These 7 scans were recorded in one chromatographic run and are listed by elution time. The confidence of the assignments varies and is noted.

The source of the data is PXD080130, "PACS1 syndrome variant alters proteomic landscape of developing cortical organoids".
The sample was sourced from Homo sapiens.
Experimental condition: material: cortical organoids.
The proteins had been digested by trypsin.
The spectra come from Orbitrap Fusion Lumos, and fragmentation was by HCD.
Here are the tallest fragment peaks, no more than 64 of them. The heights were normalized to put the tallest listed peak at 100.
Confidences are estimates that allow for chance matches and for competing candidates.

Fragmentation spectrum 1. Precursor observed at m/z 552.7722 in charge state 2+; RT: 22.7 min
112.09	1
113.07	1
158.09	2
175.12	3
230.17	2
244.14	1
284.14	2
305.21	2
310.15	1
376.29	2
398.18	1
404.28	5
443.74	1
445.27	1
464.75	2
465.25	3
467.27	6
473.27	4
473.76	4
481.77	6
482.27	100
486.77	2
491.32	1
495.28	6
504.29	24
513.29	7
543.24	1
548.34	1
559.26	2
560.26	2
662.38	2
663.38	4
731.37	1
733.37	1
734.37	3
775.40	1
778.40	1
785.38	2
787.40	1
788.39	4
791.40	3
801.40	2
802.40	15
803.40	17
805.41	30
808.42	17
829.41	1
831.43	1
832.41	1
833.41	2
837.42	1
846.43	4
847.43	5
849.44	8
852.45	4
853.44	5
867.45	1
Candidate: [TMTpro]-VSGNTS[Phospho]R (80%) / [TMTpro]-VSGNT[Phospho]SR (10%)
The fragments leave the site open.
Species: Homo sapiens
Interpreted peaks for the first candidate:
112.09	1 "imm R-17"
113.07	1 "unassigned"
158.09	2 "y1-17"
175.12	3 "y1"
230.17	2 "unassigned"
244.14	1 "y2-98"
284.14	2 "unassigned"
305.21	2 "intact tag"
310.15	1 "unassigned"
376.29	2 "a1"
398.18	1 "unassigned"
404.28	5 "b1"
443.74	1 "unassigned"
445.27	1 "unassigned"
464.75	2 "unassigned"
465.25	3 "unassigned"
467.27	6 "unassigned"
473.27	4 "unassigned"
473.76	4 "unassigned"
481.77	6 "unassigned"
482.27	100 "unassigned"
486.77	2 "unassigned"
491.32	1 "b2"
495.28	6 "unassigned"
504.29	24 "unassigned"
513.29	7 "unassigned"
543.24	1 "unassigned"
548.34	1 "b3"
559.26	2 "unassigned"
560.26	2 "unassigned"
662.38	2 "b4"
663.38	4 "unassigned"
731.37	1 "unassigned"
733.37	1 "unassigned"
734.37	3 "unassigned"
775.40	1 "unassigned"
778.40	1 "unassigned"
785.38	2 "unassigned"
787.40	1 "unassigned"
788.39	4 "unassigned"
791.40	3 "unassigned"
801.40	2 "unassigned"
802.40	15 "unassigned"
803.40	17 "unassigned"
805.41	30 "unassigned"
808.42	17 "unassigned"
829.41	1 "unassigned"
831.43	1 "unassigned"
832.41	1 "unassigned"
833.41	2 "unassigned"
837.42	1 "unassigned"
846.43	4 "unassigned"
847.43	5 "unassigned"
849.44	8 "unassigned"
852.45	4 "unassigned"
853.44	5 "unassigned"
867.45	1 "unassigned"

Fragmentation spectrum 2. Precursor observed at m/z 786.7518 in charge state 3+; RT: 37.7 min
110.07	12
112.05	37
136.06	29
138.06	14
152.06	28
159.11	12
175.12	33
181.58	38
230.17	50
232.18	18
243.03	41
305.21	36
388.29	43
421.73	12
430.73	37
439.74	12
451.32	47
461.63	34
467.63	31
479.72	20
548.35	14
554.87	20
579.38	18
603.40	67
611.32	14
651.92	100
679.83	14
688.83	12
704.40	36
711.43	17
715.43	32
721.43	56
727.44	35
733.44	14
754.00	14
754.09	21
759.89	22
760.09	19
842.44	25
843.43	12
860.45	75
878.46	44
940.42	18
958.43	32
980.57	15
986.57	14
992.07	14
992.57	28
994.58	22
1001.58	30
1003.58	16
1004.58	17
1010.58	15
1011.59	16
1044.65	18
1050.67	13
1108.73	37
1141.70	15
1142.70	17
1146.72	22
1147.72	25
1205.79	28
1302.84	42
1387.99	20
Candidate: [TMTpro]-SRSS[Phospho]SS[Phospho]PPPK[TMTpro]QK[TMTpro] (40%) / [TMTpro]-SRS[Phospho]SSS[Phospho]PPPK[TMTpro]QK[TMTpro] (30%) / [TMTpro]-SRSSS[Phospho]S[Phospho]PPPK[TMTpro]QK[TMTpro] (15%) / [TMTpro]-S[Phospho]RSSSS[Phospho]PPPK[TMTpro]QK[TMTpro] (10%)
The fragments leave the site open.
Species: Homo sapiens
Interpreted peaks for the first candidate:
110.07	12 "unassigned"
112.05	37 "unassigned"
136.06	29 "unassigned"
138.06	14 "unassigned"
152.06	28 "unassigned"
159.11	12 "unassigned"
175.12	33 "unassigned"
181.58	38 "unassigned"
230.17	50 "unassigned"
232.18	18 "unassigned"
243.03	41 "unassigned"
305.21	36 "intact tag"
388.29	43 "unassigned"
421.73	12 "unassigned"
430.73	37 "unassigned"
439.74	12 "unassigned"
451.32	47 "y1"
461.63	34 "unassigned"
467.63	31 "unassigned"
479.72	20 "b6-98^2+"
548.35	14 "b2"
554.87	20 "y4^2+"
579.38	18 "y2"
603.40	67 "y5^2+"
611.32	14 "unassigned"
651.92	100 "y6^2+"
679.83	14 "unassigned"
688.83	12 "unassigned"
704.40	36 "b4-98"
711.43	17 "unassigned"
715.43	32 "unassigned"
721.43	56 "unassigned"
727.44	35 "unassigned"
733.44	14 "unassigned"
754.00	14 "unassigned"
754.09	21 "precursor-98^3+"
759.89	22 "unassigned"
760.09	19 "unassigned"
842.44	25 "unassigned"
843.43	12 "unassigned"
860.45	75 "unassigned"
878.46	44 "unassigned"
940.42	18 "unassigned"
958.43	32 "b6-98"
980.57	15 "unassigned"
986.57	14 "unassigned"
992.07	14 "unassigned"
992.57	28 "unassigned"
994.58	22 "unassigned"
1001.58	30 "unassigned"
1003.58	16 "unassigned"
1004.58	17 "unassigned"
1010.58	15 "unassigned"
1011.59	16 "unassigned"
1044.65	18 "unassigned"
1050.67	13 "unassigned"
1108.73	37 "y4"
1141.70	15 "unassigned"
1142.70	17 "unassigned"
1146.72	22 "unassigned"
1147.72	25 "unassigned"
1205.79	28 "y5"
1302.84	42 "y6"
1387.99	20 "unassigned"

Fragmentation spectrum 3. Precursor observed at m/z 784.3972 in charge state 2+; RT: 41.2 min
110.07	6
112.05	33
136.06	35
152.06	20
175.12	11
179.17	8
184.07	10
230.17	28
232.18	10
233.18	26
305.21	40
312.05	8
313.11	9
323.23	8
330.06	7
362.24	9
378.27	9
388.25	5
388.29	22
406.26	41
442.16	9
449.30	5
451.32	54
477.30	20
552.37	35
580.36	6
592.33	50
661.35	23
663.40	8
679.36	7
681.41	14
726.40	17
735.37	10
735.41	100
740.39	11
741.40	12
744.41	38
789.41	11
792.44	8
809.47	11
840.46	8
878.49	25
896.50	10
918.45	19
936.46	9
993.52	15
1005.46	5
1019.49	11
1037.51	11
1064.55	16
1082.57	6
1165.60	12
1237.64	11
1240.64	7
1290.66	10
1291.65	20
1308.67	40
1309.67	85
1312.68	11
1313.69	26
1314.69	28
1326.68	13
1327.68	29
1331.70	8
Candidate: [TMTpro]-TADS[Phospho]QETK[TMTpro] (99%)
PTMs: a TMTpro tag on the N-terminus, phosphorylation on S4 and a TMTpro tag on K8
Explained intensity: 42%
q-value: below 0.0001
Species: Homo sapiens
Interpreted peaks:
110.07	6 "unassigned"
112.05	33 "unassigned"
136.06	35 "unassigned"
152.06	20 "unassigned"
175.12	11 "unassigned"
179.17	8 "unassigned"
184.07	10 "unassigned"
230.17	28 "unassigned"
232.18	10 "unassigned"
233.18	26 "unassigned"
305.21	40 "intact tag"
312.05	8 "unassigned"
313.11	9 "unassigned"
323.23	8 "unassigned"
330.06	7 "unassigned"
362.24	9 "unassigned"
378.27	9 "a1"
388.25	5 "unassigned"
388.29	22 "unassigned"
406.26	41 "b1"
442.16	9 "unassigned"
449.30	5 "a2"
451.32	54 "y1"
477.30	20 "b2"
552.37	35 "y2"
580.36	6 "unassigned"
592.33	50 "b3"
661.35	23 "b4-98"
663.40	8 "y3-18"
679.36	7 "unassigned"
681.41	14 "y3"
726.40	17 "unassigned"
735.37	10 "unassigned"
735.41	100 "precursor-98^2+"
740.39	11 "unassigned"
741.40	12 "unassigned"
744.41	38 "unassigned"
789.41	11 "b5-98"
792.44	8 "y4-17"
809.47	11 "y4"
840.46	8 "unassigned"
878.49	25 "y5-98"
896.50	10 "unassigned"
918.45	19 "b6-98"
936.46	9 "unassigned"
993.52	15 "y6-98"
1005.46	5 "unassigned"
1019.49	11 "b7-98"
1037.51	11 "unassigned"
1064.55	16 "y7-98"
1082.57	6 "unassigned"
1165.60	12 "unassigned"
1237.64	11 "unassigned"
1240.64	7 "unassigned"
1290.66	10 "unassigned"
1291.65	20 "unassigned"
1308.67	40 "unassigned"
1309.67	85 "unassigned"
1312.68	11 "unassigned"
1313.69	26 "unassigned"
1314.69	28 "unassigned"
1326.68	13 "unassigned"
1327.68	29 "unassigned"
1331.70	8 "unassigned"

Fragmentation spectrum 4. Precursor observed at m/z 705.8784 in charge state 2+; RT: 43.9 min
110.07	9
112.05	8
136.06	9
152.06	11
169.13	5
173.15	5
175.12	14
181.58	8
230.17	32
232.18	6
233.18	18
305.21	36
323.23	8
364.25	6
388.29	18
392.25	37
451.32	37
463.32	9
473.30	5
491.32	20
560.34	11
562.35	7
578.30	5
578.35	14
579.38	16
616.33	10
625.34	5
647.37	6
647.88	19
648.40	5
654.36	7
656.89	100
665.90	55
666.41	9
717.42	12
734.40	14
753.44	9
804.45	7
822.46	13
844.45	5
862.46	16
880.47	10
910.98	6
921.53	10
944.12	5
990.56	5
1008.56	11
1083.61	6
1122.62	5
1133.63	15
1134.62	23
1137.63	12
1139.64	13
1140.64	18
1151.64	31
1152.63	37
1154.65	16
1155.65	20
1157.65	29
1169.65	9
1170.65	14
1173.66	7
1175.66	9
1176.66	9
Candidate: [TMTpro]-SVSS[Phospho]SQK[TMTpro] (50%) / [TMTpro]-SVS[Phospho]SSQK[TMTpro] (35%) / [TMTpro]-SVSSS[Phospho]QK[TMTpro] (10%)
The fragments leave the site open.
Species: Homo sapiens
Interpreted peaks for the first candidate:
110.07	9 "unassigned"
112.05	8 "unassigned"
136.06	9 "unassigned"
152.06	11 "unassigned"
169.13	5 "unassigned"
173.15	5 "unassigned"
175.12	14 "unassigned"
181.58	8 "unassigned"
230.17	32 "unassigned"
232.18	6 "unassigned"
233.18	18 "unassigned"
305.21	36 "intact tag"
323.23	8 "unassigned"
364.25	6 "a1"
388.29	18 "unassigned"
392.25	37 "b1"
451.32	37 "y1"
463.32	9 "a2"
473.30	5 "b2-18"
491.32	20 "b2"
560.34	11 "b3-18"
562.35	7 "y2-17"
578.30	5 "unassigned"
578.35	14 "b3"
579.38	16 "y2"
616.33	10 "unassigned"
625.34	5 "unassigned"
647.37	6 "b4-98"
647.88	19 "unassigned"
648.40	5 "y3-18"
654.36	7 "unassigned"
656.89	100 "precursor-98^2+"
665.90	55 "unassigned"
666.41	9 "y3"
717.42	12 "unassigned"
734.40	14 "b5-98"
753.44	9 "unassigned"
804.45	7 "unassigned"
822.46	13 "y5-98"
844.45	5 "unassigned"
862.46	16 "b6-98"
880.47	10 "unassigned"
910.98	6 "unassigned"
921.53	10 "y6-98"
944.12	5 "unassigned"
990.56	5 "unassigned"
1008.56	11 "unassigned"
1083.61	6 "unassigned"
1122.62	5 "unassigned"
1133.63	15 "unassigned"
1134.62	23 "unassigned"
1137.63	12 "unassigned"
1139.64	13 "unassigned"
1140.64	18 "unassigned"
1151.64	31 "unassigned"
1152.63	37 "unassigned"
1154.65	16 "unassigned"
1155.65	20 "unassigned"
1157.65	29 "unassigned"
1169.65	9 "unassigned"
1170.65	14 "unassigned"
1173.66	7 "unassigned"
1175.66	9 "unassigned"
1176.66	9 "unassigned"

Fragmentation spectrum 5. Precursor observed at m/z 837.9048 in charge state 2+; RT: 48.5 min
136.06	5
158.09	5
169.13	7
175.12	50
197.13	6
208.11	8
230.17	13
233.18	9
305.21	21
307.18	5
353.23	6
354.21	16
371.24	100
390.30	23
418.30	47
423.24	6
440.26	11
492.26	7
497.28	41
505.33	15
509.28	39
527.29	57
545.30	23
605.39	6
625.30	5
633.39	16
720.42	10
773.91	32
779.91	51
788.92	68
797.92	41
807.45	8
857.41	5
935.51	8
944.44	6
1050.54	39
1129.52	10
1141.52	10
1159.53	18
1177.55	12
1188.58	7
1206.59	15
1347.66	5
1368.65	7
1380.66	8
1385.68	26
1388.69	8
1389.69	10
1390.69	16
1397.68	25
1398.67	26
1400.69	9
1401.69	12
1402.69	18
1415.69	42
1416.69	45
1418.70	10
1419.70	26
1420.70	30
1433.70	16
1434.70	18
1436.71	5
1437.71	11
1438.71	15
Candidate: [TMTpro]-LSQSSQDSS[Phospho]PVR (98%)
PTMs: a TMTpro tag on the N-terminus and phosphorylation on S9
Explained intensity: 44%
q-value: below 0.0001
Species: Homo sapiens
Interpreted peaks:
136.06	5 "unassigned"
158.09	5 "y1-17"
169.13	7 "internal PV-28"
175.12	50 "y1"
197.13	6 "internal PV"
208.11	8 "unassigned"
230.17	13 "unassigned"
233.18	9 "unassigned"
305.21	21 "intact tag"
307.18	5 "unassigned"
353.23	6 "y3-18"
354.21	16 "y3-17"
371.24	100 "y3"
390.30	23 "a1"
418.30	47 "b1"
423.24	6 "unassigned"
440.26	11 "y4-98"
492.26	7 "unassigned"
497.28	41 "unassigned"
505.33	15 "b2"
509.28	39 "unassigned"
527.29	57 "y5-98"
545.30	23 "unassigned"
605.39	6 "a3"
625.30	5 "unassigned"
633.39	16 "b3"
720.42	10 "b4"
773.91	32 "unassigned"
779.91	51 "unassigned"
788.92	68 "precursor-98^2+"
797.92	41 "unassigned"
807.45	8 "b5"
857.41	5 "y8-98"
935.51	8 "b6"
944.44	6 "y9-98"
1050.54	39 "b7"
1129.52	10 "unassigned"
1141.52	10 "unassigned"
1159.53	18 "y11-98"
1177.55	12 "unassigned"
1188.58	7 "unassigned"
1206.59	15 "b9-98"
1347.66	5 "unassigned"
1368.65	7 "unassigned"
1380.66	8 "unassigned"
1385.68	26 "unassigned"
1388.69	8 "unassigned"
1389.69	10 "unassigned"
1390.69	16 "unassigned"
1397.68	25 "unassigned"
1398.67	26 "unassigned"
1400.69	9 "unassigned"
1401.69	12 "unassigned"
1402.69	18 "unassigned"
1415.69	42 "unassigned"
1416.69	45 "unassigned"
1418.70	10 "unassigned"
1419.70	26 "unassigned"
1420.70	30 "unassigned"
1433.70	16 "unassigned"
1434.70	18 "unassigned"
1436.71	5 "unassigned"
1437.71	11 "unassigned"
1438.71	15 "unassigned"

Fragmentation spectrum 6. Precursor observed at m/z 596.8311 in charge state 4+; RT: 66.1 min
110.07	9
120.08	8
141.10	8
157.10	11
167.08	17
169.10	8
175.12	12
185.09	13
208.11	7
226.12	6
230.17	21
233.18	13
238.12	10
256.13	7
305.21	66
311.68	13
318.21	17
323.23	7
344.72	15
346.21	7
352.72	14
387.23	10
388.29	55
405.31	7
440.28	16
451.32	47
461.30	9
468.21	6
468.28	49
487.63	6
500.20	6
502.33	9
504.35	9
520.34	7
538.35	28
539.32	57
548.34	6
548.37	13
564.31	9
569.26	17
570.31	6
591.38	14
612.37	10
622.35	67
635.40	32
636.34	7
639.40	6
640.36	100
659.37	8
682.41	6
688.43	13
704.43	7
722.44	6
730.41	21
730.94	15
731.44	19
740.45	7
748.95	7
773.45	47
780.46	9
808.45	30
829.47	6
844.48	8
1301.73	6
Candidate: [TMTpro]-YATPAPSAK[TMTpro]SS[Phospho]PSK[TMTpro] (70%) / [TMTpro]-YATPAPSAK[TMTpro]S[Phospho]SPSK[TMTpro] (15%) / [TMTpro]-YATPAPS[Phospho]AK[TMTpro]SSPSK[TMTpro] (10%)
The fragments leave the site open.
Species: Homo sapiens
Interpreted peaks for the first candidate:
110.07	9 "unassigned"
120.08	8 "unassigned"
141.10	8 "internal PA-28"
157.10	11 "internal PS-28"
167.08	17 "internal PS-18"
169.10	8 "internal PA"
175.12	12 "unassigned"
185.09	13 "internal PS"
208.11	7 "unassigned"
226.12	6 "unassigned"
230.17	21 "unassigned"
233.18	13 "unassigned"
238.12	10 "internal APS-18"
256.13	7 "internal APS"
305.21	66 "intact tag"
311.68	13 "unassigned"
318.21	17 "y3^2+"
323.23	7 "unassigned"
344.72	15 "unassigned"
346.21	7 "unassigned"
352.72	14 "y4-98^2+"
387.23	10 "unassigned"
388.29	55 "unassigned"
405.31	7 "unassigned"
440.28	16 "a1"
451.32	47 "y1"
461.30	9 "unassigned"
468.21	6 "unassigned"
468.28	49 "b1"
487.63	6 "unassigned"
500.20	6 "unassigned"
502.33	9 "unassigned"
504.35	9 "internal AK[TMTpro]"
520.34	7 "y2-18"
538.35	28 "y2"
539.32	57 "b2"
548.34	6 "unassigned"
548.37	13 "unassigned"
564.31	9 "unassigned"
569.26	17 "unassigned"
570.31	6 "unassigned"
591.38	14 "internal SAK[TMTpro]"
612.37	10 "a3"
622.35	67 "b3-18"
635.40	32 "y3"
636.34	7 "unassigned"
639.40	6 "unassigned"
640.36	100 "b3"
659.37	8 "unassigned"
682.41	6 "unassigned"
688.43	13 "internal PSAK[TMTpro]"
704.43	7 "y4-98"
722.44	6 "unassigned"
730.41	21 "unassigned"
730.94	15 "unassigned"
731.44	19 "unassigned"
740.45	7 "unassigned"
748.95	7 "unassigned"
773.45	47 "unassigned"
780.46	9 "a5"
808.45	30 "b5"
829.47	6 "unassigned"
844.48	8 "unassigned"
1301.73	6 "unassigned"

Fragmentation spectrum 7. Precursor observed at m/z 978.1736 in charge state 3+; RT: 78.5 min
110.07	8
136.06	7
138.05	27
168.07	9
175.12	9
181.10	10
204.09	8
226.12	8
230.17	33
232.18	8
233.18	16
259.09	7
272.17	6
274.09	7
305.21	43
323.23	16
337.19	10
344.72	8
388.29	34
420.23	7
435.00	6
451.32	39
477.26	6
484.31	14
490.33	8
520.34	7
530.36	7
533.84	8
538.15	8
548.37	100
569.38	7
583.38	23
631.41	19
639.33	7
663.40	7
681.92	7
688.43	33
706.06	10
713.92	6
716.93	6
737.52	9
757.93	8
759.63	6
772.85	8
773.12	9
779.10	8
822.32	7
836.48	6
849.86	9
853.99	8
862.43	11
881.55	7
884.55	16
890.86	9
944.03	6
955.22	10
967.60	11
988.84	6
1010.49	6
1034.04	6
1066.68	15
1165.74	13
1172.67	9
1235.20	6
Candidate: [TMTpro]-K[TMTpro]TEVVM[Oxidation]NSQQT[Phospho]PVGT[Phospho]PK[TMTpro] (85%) / [TMTpro]-K[TMTpro]TEVVM[Oxidation]NS[Phospho]QQTPVGT[Phospho]PK[TMTpro] (10%)
The fragments leave the site open.
PTMs: a TMTpro tag on the N-terminus, a TMTpro tag on K1, oxidation on M6, phosphorylation on T11, phosphorylation on T15 and a TMTpro tag on K17
Explained intensity: 45%
Species: Homo sapiens
Interpreted peaks for the first candidate:
110.07	8 "unassigned"
136.06	7 "unassigned"
138.05	27 "unassigned"
168.07	9 "unassigned"
175.12	9 "unassigned"
181.10	10 "unassigned"
204.09	8 "unassigned"
226.12	8 "unassigned"
230.17	33 "unassigned"
232.18	8 "unassigned"
233.18	16 "unassigned"
259.09	7 "unassigned"
272.17	6 "unassigned"
274.09	7 "unassigned"
305.21	43 "intact tag"
323.23	16 "unassigned"
337.19	10 "unassigned"
344.72	8 "y4-98^2+"
388.29	34 "unassigned"
420.23	7 "unassigned"
435.00	6 "unassigned"
451.32	39 "y1"
477.26	6 "unassigned"
484.31	14 "b3^2+"
490.33	8 "unassigned"
520.34	7 "unassigned"
530.36	7 "y2-18"
533.84	8 "b4^2+"
538.15	8 "unassigned"
548.37	100 "y2"
569.38	7 "unassigned"
583.38	23 "b5^2+"
631.41	19 "y3-98"
639.33	7 "unassigned"
663.40	7 "unassigned"
681.92	7 "unassigned"
688.43	33 "y4-98"
706.06	10 "unassigned"
713.92	6 "b7^2+"
716.93	6 "unassigned"
737.52	9 "b1"
757.93	8 "unassigned"
759.63	6 "unassigned"
772.85	8 "unassigned"
773.12	9 "unassigned"
779.10	8 "unassigned"
822.32	7 "unassigned"
836.48	6 "unassigned"
849.86	9 "unassigned"
853.99	8 "unassigned"
862.43	11 "unassigned"
881.55	7 "unassigned"
884.55	16 "y6-98"
890.86	9 "unassigned"
944.03	6 "unassigned"
955.22	10 "unassigned"
967.60	11 "b3"
988.84	6 "unassigned"
1010.49	6 "unassigned"
1034.04	6 "unassigned"
1066.68	15 "b4"
1165.74	13 "b5"
1172.67	9 "unassigned"
1235.20	6 "unassigned"